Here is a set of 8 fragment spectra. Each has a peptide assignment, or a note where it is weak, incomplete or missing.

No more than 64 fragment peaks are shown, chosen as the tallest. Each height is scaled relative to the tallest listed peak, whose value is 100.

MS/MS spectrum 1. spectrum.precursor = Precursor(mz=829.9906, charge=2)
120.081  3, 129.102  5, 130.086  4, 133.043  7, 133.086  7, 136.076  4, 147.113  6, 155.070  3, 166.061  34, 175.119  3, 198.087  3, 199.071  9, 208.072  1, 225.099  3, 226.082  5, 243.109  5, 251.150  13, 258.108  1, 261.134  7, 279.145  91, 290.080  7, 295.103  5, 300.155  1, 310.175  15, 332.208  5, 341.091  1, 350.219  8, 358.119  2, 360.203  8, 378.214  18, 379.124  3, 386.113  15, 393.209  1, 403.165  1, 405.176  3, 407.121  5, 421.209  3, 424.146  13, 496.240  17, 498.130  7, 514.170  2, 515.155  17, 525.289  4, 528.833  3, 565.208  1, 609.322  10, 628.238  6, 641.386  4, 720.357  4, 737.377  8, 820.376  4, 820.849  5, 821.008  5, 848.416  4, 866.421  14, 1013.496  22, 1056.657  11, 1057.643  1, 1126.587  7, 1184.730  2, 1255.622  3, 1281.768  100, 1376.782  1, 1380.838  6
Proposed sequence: [Formyl]-HLVPGAPFLLQALVR [35%] / something unlisted [65%]
Peak identities: y12 = 1281.768, b2 = 279.145, b1 = 166.061, b3 = 378.214, a2 = 251.150, y9 = 1056.657, b3-H2O = 360.203, a3 = 350.219, b2-H2O = 261.134, y13 = 1380.838, y12²⁺ = 641.386, immonium F = 120.081, y1 = 175.119, y9²⁺ = 528.833

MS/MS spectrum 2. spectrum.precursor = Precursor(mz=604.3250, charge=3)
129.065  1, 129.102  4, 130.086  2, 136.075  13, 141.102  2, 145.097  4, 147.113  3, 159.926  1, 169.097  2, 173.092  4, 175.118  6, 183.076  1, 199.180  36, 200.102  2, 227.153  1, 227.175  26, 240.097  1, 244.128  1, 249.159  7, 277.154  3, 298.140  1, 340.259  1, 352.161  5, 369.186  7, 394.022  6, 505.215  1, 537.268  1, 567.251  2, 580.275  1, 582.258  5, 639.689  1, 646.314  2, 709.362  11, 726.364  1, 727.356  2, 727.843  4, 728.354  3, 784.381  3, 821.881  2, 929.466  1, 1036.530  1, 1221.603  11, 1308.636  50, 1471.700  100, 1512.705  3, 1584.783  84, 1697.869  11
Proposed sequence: LLIYSNNQRPSGVPD[Dehydrated]R [85%] / something unlisted [15%]
Chemical formula: C79H127N25O24 | Matched intensity: 86% | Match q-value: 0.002
Peak identities: y13 = 1471.700, y14 = 1584.783, y12 = 1308.636, a2 = 199.180, b2 = 227.175, immonium Y = 136.075, y7 = 709.362, y11 = 1221.603, y15 = 1697.869, y3 = 369.186, internal IY-CO = 249.159, y1 = 175.118, y3-NH3 = 352.161, y13-NH3²⁺ = 727.843, internal IY = 277.154, y14-NH3²⁺ = 784.381, y12-NH3²⁺ = 646.314, b3 = 340.259, b8-NH3 = 929.466, internal SGV = 244.128

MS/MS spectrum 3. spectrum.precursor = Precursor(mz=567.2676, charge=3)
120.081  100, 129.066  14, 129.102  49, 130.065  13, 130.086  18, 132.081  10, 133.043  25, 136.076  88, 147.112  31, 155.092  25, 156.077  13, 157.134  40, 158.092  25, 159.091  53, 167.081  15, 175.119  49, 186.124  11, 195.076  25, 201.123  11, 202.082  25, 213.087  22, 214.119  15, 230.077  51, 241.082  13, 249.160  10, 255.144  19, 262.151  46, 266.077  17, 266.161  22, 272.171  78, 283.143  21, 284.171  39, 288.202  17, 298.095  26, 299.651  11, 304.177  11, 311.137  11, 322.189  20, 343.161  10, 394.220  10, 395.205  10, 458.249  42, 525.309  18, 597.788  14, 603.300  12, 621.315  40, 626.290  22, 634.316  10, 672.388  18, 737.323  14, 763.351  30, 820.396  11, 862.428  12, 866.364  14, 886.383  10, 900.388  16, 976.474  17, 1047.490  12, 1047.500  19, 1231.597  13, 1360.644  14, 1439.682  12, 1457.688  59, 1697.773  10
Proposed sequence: [Carbamidomethyl]-GDLYFANVEEKDSR [60%] / GD[Carbamidomethyl]LYFANVEEKDSR [10%] / something unlisted [30%]
The site of the modification is ambiguous.
Peak identities (first sequence): immonium F = 120.081, immonium Y = 136.076, b2 = 230.077, y1 = 175.119, y2 = 262.151, y6 = 763.351, y1-NH3 = 158.092, a2 = 202.082, y9 = 1047.500, y8 = 976.474, y10²⁺ = 597.788, y7 = 862.428, b3 = 343.161, y5 = 634.316

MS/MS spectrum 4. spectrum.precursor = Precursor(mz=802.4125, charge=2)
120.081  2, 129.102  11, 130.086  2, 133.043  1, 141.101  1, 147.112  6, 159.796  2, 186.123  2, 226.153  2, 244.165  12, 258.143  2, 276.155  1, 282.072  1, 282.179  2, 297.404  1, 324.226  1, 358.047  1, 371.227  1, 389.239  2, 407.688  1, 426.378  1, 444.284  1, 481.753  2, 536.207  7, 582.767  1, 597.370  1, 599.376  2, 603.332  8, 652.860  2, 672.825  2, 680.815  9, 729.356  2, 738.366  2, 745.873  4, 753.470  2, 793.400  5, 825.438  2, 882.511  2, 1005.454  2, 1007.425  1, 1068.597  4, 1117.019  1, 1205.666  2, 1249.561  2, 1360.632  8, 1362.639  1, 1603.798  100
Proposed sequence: LKEC[Carbamidomethyl]C[Carbamidomethyl]EK[Carbamidomethyl]PLLEK [20%] / LKEC[Carbamidomethyl]C[Carbamidomethyl]E[Carbamidomethyl]KPLLEK [15%] / something unlisted [65%]
The site of the modification is ambiguous.
Peak identities (first sequence): y1-H2O = 129.102, y1 = 147.112, precursor-H2O²⁺ = 793.400, y11²⁺ = 745.873, y5 = 599.376, y3 = 389.239, b11²⁺ = 729.356, y1-NH3 = 130.086, y10-H2O²⁺ = 672.825, b7 = 1005.454, y2-H2O = 258.143, y10 = 1362.639, y2 = 276.155, immonium C(cam) = 133.043, b3 = 371.227

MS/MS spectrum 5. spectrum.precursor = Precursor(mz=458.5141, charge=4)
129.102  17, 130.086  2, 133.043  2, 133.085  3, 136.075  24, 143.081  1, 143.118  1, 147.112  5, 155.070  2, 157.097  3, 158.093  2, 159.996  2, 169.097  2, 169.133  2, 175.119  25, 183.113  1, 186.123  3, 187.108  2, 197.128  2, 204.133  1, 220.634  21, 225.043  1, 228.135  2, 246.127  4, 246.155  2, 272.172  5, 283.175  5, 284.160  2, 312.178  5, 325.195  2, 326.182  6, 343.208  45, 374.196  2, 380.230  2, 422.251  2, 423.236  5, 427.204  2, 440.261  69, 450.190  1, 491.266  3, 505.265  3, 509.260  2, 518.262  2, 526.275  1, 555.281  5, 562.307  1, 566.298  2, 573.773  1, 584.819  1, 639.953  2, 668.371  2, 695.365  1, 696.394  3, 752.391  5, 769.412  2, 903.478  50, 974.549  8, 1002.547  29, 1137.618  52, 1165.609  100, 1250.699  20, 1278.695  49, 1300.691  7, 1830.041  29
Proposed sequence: [Carbamidomethyl]-GVALHRPDVYLLPPAR [35%] / GVALH[Carbamidomethyl]RPDVYLLPPAR [30%] / GVALHRPD[Carbamidomethyl]VYLLPPAR [5%] / something unlisted [30%]
The site of the modification is ambiguous.
Peak identities (first sequence): b10 = 1165.609, y4 = 440.261, a10 = 1137.618, b8 = 903.478, b11 = 1278.695, y3 = 343.208, b9 = 1002.547, y1 = 175.119, immonium Y = 136.075, y4²⁺ = 220.634, a11 = 1250.699, a9 = 974.549, y3-NH3 = 326.182, y4-NH3 = 423.236, b12²⁺ = 696.394, a2 = 186.123, internal PA = 169.097, y1-NH3 = 158.093, y4-H2O = 422.251, y2 = 246.155, b4-H2O = 380.230, y3-H2O = 325.195, y10-NH3²⁺ = 562.307

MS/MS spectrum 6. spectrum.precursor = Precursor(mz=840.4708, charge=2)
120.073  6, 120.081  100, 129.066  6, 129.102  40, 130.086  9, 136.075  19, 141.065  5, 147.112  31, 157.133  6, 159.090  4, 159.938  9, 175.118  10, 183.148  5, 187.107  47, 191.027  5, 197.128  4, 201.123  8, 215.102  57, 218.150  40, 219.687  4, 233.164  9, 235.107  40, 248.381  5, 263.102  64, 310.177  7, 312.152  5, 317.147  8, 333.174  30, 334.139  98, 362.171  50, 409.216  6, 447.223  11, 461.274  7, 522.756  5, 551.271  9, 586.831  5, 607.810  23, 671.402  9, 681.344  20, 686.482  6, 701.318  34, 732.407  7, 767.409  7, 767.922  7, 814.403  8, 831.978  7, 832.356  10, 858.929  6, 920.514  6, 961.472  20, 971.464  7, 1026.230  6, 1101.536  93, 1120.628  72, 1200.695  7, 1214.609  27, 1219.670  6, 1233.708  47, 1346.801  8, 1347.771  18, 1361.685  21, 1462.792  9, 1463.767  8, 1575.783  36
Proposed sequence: not identified

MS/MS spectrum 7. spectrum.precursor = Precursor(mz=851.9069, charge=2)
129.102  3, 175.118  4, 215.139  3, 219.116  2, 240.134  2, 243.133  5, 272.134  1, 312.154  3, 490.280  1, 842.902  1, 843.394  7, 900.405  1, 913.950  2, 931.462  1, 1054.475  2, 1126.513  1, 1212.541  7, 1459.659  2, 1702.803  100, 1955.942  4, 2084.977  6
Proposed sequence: RDELEEGAPSQ[Deamidated]AMLR [85%] / something unlisted [15%]
Chemical formula: C69H115N21O27S | Matched intensity: 75% | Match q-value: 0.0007
Peak identities: precursor = 1702.803, precursor-NH3²⁺ = 843.394, y1 = 175.118, b2 = 272.134, b8 = 900.405, y4 = 490.280, precursor-H2O²⁺ = 842.902, y9 = 931.462

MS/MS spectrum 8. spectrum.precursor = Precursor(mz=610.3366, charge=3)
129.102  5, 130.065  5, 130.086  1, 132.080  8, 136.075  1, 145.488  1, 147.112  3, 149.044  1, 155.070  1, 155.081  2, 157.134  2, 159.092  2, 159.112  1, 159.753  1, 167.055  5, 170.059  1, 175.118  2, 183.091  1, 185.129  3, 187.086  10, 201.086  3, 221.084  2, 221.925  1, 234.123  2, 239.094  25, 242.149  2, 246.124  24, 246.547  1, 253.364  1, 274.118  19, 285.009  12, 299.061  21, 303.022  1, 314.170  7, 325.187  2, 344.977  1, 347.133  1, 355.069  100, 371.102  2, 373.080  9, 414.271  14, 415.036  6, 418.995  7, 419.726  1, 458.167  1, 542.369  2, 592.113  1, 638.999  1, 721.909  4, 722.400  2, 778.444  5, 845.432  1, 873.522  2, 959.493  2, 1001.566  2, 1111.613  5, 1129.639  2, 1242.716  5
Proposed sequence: SWLAELQQW[Dioxidation]LKPGLK [85%] / something unlisted [15%]
Chemical formula: C86H133N21O23 | Matched intensity: 28% | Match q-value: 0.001
Peak identities: a2 = 246.124, b2 = 274.118, y4 = 414.271, internal LAE = 314.170, y1-H2O = 129.102, y10 = 1242.716, y13²⁺ = 778.444, y12²⁺ = 721.909, y1 = 147.112, y5 = 542.369, y7 = 873.522, immonium W = 159.092, y9 = 1129.639, y8 = 1001.566, y1-NH3 = 130.086, y3²⁺ = 159.112

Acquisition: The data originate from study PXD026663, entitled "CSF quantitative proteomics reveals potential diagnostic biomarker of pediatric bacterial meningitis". The sample comes from Homo sapiens. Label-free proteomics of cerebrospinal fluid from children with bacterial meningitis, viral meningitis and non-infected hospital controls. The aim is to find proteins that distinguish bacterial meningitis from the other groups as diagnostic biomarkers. The peptides result from digestion with trypsin. Recorded on Q Exactive. These are deconvoluted peaks, so an ion of higher charge, the precursor included, can appear at its 1+ m/z.